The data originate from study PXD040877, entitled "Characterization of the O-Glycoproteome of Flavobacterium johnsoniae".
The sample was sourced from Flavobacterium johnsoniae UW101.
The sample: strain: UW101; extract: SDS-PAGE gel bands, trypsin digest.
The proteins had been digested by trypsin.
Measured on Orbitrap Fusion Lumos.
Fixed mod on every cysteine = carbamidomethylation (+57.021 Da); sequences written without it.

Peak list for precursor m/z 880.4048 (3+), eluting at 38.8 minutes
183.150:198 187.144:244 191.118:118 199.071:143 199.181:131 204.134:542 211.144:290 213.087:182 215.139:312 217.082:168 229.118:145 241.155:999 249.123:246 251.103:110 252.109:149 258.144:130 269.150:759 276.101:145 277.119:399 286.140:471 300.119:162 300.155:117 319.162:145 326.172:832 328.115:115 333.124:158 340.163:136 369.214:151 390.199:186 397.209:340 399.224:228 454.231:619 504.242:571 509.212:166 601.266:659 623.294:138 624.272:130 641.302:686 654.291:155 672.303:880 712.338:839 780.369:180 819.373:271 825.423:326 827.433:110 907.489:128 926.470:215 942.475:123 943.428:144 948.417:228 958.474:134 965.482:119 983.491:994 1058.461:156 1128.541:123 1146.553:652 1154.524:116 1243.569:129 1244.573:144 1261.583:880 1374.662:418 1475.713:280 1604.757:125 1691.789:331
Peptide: [+26.0157]-IEGAGM[+15.9949]AFESETIDYGTIAHNADGK
Certainty: very likely, 90%
Could also be: none in contention
Mods: an acetaldehyde adduct on the N-terminus and oxidation on M6
Calculated mass: 2638.1857 Da
Explained intensity: 81%
Cleavages seen: 22 of 24
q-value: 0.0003
Species: Flavobacterium johnsoniae
Neutral mass: 2638.193 Da
Residues the ladder does not order: I1-E2, G24-K25
Assigned peaks: 241.16 a2; 983.49 y10; 672.30 b7; 1261.58 y12; 712.34 y7; 326.17 b3; 269.15 b2; 641.30 y6; 601.27 b6; 1146.55 y11; 454.23 b5; 504.24 y5; 204.13 y2; 1374.66 y13; 277.12 int FE; 397.21 b4; 1691.79 y16; 825.42 y8; 215.14 int TI; 1475.71 y14; 819.37 b8; 249.12 int FE-CO; 187.14 int TI-CO; 948.42 b9; 926.47 y9; 390.20 y4; 217.08 int ES; 333.12 int GAGM[+15.9949]; 654.29 b7-H2O; 369.21 a4; 252.11 int HN; 229.12 int ID; 276.10 int AGM[+15.9949]; 319.16 y3; 1244.57 y12-H2O M+1; 199.07 int ES-H2O; 623.29 y6-H2O; 624.27 y6-NH3; 1243.57 y12-H2O; 1604.76 y15; 1128.54 y11-H2O; 965.48 y10-H2O